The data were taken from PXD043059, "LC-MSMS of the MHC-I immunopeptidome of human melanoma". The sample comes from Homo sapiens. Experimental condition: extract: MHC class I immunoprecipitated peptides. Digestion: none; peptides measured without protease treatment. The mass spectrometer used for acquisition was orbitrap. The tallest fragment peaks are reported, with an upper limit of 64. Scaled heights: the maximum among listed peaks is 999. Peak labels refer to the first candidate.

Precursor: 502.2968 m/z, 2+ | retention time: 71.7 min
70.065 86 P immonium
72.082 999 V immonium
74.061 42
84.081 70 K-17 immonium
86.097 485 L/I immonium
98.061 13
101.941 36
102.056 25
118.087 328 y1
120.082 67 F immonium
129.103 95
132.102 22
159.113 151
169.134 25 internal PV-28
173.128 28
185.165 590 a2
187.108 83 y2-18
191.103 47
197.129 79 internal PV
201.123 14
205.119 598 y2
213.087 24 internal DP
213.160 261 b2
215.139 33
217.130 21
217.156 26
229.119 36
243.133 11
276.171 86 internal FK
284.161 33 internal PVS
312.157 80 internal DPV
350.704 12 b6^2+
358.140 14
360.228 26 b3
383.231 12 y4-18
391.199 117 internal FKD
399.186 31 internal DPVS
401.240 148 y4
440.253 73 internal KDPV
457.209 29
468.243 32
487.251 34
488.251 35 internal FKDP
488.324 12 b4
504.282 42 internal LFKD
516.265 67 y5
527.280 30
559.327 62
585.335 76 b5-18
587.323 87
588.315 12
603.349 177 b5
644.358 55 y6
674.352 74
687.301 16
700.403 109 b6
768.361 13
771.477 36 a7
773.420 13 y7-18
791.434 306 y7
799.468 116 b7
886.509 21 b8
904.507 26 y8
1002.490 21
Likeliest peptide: VLFKDPVSV
Confidence in the match: 0.99
Other contenders: none in contention
Modifications: none | Formula: C48H78N10O13 | Calculated monoisotopic mass: 1002.5750 Da | Share of listed intensity explained: 84% | Cleavages seen: 8 of 8 | Taxon: Homo sapiens